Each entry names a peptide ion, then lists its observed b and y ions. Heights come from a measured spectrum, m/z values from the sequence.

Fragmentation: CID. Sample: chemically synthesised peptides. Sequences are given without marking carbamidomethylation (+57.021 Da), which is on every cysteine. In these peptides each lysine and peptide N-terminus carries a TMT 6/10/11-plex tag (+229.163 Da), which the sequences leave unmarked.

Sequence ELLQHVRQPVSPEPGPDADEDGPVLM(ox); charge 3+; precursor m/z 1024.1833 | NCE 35
359.213 10 = b1
425.753 10 = b5++
472.297 30 = b2
475.258 40 = y4
532.280 70 = y5
553.338 120 = b7++
585.381 40 = b3
617.367 100 = b8++
647.307 20 = y6
665.893 40 = b9++
713.440 60 = b4
715.427 430 = b10++
758.943 240 = b11++
776.349 50 = y7
807.470 40 = b12++
850.498 130 = b5
871.991 999 = b13++
891.376 80 = y8
920.518 80 = b14++
949.028 110 = b15++
949.567 230 = b6
962.414 120 = y9
997.555 100 = b16++
1055.068 260 = b17++
1061.491 40 = y20++
1077.440 10 = y10
1090.587 90 = b18++
1105.668 10 = b7
1111.026 40 = y21++
1148.100 140 = b19++
1174.493 20 = y11
1179.555 30 = y22++
1212.621 130 = b20++
1231.515 30 = y12
1233.727 30 = b8
1243.584 10 = y23++
1270.135 589 = b21++
1298.646 140 = b22++
1300.126 40 = y24++
1328.568 200 = y13
1330.779 20 = b9
1347.172 20 = b23++
1356.668 10 = y25++
1396.706 300 = b24++
1429.848 20 = b10
1453.248 80 = b25++
1457.610 30 = y14
1516.880 10 = b11
1554.663 50 = y15
1641.695 60 = y16
1742.975 20 = b13

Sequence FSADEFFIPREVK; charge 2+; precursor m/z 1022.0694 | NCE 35
376.276 190 = y1
377.239 130 = b1
464.271 100 = b2
475.344 100 = y2
535.308 70 = b3
559.350 20 = y7++
604.387 60 = y3
632.884 100 = y8++
650.335 899 = b4
697.406 849 = y9++
720.380 30 = b10++
754.919 60 = y10++
760.488 40 = y4
779.377 300 = b5
784.901 80 = b11++
790.438 50 = y11++
834.435 140 = b12++
857.541 999 = y5
926.446 220 = b6
970.625 240 = y6
1073.514 470 = b7
1117.693 220 = y7
1186.598 480 = b8
1264.761 330 = y8
1393.804 709 = y9
1439.752 20 = b10
1508.831 110 = y10
1568.795 80 = b11
1579.868 60 = y11
1666.900 150 = y12
1667.863 220 = b12

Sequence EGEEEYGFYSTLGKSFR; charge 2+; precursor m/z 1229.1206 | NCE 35
359.213 61 = b1
409.219 30 = y3
416.234 76 = b2
545.277 212 = b3
562.835 61 = y8++
644.367 15 = y9++
674.319 394 = b4
746.411 30 = y11++
766.477 91 = y4
803.362 515 = b5
823.499 227 = y5
827.943 121 = y12++
892.464 106 = y13++
936.583 197 = y6
956.986 333 = y14++
966.425 166 = b6
1021.507 272 = y15++
1023.447 257 = b7
1025.015 197 = b14++
1037.630 136 = y7
1050.018 999 = y16++
1068.531 257 = b15++
1124.662 348 = y8
1142.065 424 = b16++
1170.515 484 = b8
1287.726 363 = y9
1333.579 151 = b9
1420.611 227 = b10
1434.794 212 = y10
1491.816 605 = y11
1521.658 61 = b11
1634.742 121 = b12
1654.879 651 = y12
1691.764 30 = b13
1783.922 257 = y13
1912.964 303 = y14

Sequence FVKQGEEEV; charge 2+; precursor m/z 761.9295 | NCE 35
377.239 70 = b1
476.307 60 = b2
481.315 90 = b4++
509.826 60 = b5++
573.814 30 = y8++
574.347 430 = b6++
638.869 529 = b7++
690.294 30 = y6
703.390 999 = b8++
833.565 50 = b3
961.624 30 = b4
1018.645 10 = b5
1047.552 120 = y7
1146.620 100 = y8
1147.688 50 = b6
1276.730 20 = b7

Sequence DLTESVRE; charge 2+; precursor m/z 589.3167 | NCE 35
304.162 50 = y2
345.197 480 = b1
403.230 70 = y3
417.222 20 = y7++
458.281 210 = b2
490.262 909 = y4
515.790 999 = b7++
559.329 400 = b3
619.305 80 = y5
688.371 989 = b4
720.352 250 = y6
775.404 440 = b5
833.436 609 = y7
874.472 330 = b6

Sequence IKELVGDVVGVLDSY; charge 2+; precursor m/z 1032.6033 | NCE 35
343.254 20 = b1
497.224 20 = y4
596.293 10 = y5
607.381 170 = b7++
653.314 10 = y6
656.916 70 = b8++
700.512 10 = b2
706.450 130 = b9++
734.961 280 = b10++
752.383 20 = y7
784.495 300 = b11++
829.555 30 = b3
841.037 250 = b12++
851.451 999 = y8
861.480 10 = y14++
898.550 430 = b13++
942.066 190 = b14++
942.639 130 = b4
966.478 30 = y9
1023.499 30 = y10
1041.707 20 = b5
1122.568 10 = y11
1213.756 60 = b7
1312.824 40 = b8
1411.892 60 = b9
1468.914 20 = b10
1567.982 40 = b11
1681.066 10 = b12

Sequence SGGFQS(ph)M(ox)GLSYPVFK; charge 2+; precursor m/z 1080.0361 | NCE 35
317.202 10 = b1
374.224 60 = b2
376.276 549 = y1
431.245 40 = b3
523.344 340 = y2
570.337 70 = y8++
578.314 130 = b4
622.413 130 = y3
643.854 80 = y9++
706.372 230 = b5
719.465 999 = y4
727.354 130 = y10++
791.383 110 = y11++
864.917 230 = y12++
873.371 200 = b6
882.529 569 = y5
893.428 220 = y13++
969.561 559 = y6
1020.406 370 = b7
1082.645 60 = y7
1139.666 210 = y8
1190.511 210 = b9
1277.543 30 = b10
1286.702 210 = y9
1440.607 130 = b11
1453.700 70 = y10
1581.759 30 = y11
1636.728 80 = b13
1728.827 20 = y12
1783.796 120 = b14
1785.848 50 = y13
1842.870 30 = y14

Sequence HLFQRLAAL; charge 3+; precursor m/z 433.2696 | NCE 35
132.102 30 = y1
203.139 40 = y2
240.660 20 = b2++
314.194 50 = b3++
367.229 130 = b1
378.224 20 = b4++
387.260 20 = y4
409.748 40 = y7++
456.274 40 = b5++
466.290 20 = y8++
480.313 120 = b2
512.816 60 = b6++
543.361 30 = y5
548.335 420 = b7++
583.853 999 = b8++
627.382 10 = b3
671.420 130 = y6
818.488 30 = y7